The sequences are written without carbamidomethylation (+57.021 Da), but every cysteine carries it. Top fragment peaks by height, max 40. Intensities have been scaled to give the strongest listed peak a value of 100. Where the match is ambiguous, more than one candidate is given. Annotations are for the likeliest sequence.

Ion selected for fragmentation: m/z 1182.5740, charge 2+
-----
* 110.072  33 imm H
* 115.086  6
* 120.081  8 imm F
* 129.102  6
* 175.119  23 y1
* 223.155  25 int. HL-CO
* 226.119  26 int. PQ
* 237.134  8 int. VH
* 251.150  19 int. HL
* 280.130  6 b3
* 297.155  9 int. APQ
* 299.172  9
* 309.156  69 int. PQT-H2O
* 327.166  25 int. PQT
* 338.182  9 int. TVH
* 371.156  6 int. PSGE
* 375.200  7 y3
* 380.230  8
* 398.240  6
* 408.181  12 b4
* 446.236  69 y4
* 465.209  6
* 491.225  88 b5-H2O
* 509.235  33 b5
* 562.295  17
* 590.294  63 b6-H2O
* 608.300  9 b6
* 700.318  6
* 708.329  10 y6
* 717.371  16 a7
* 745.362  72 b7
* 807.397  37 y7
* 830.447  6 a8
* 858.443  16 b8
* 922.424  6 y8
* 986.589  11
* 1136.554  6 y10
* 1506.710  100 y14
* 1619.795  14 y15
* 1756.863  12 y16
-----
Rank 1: [-17.0265]-QAPQTVHLPSGETLDVFDAAER
Match confidence: 0.99
Alternatives: none found
Mods: cyclisation to pyroglutamate on the N-terminus
Theoretical neutral mass: 2363.1394 Da
Intensity explained: 92%
Bonds covered: 13 of 21
Taxon: Mus musculus
Measured neutral mass: 2363.133 Da
Order not fixed by the main ion series: Q1-P3, P9-E12, T13-L14, F17-D18, A20-E21

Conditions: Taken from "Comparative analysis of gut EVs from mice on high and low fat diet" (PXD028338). The specimen is from Mus musculus. The sample: material: small intestine-derived extracellular vesicles; treatment: high-fat diet; extract: ultracentrifugation and sucrose cushion EV pellet. Proteolysis was carried out with trypsin. What were the spectra measured on? Q Exactive HF.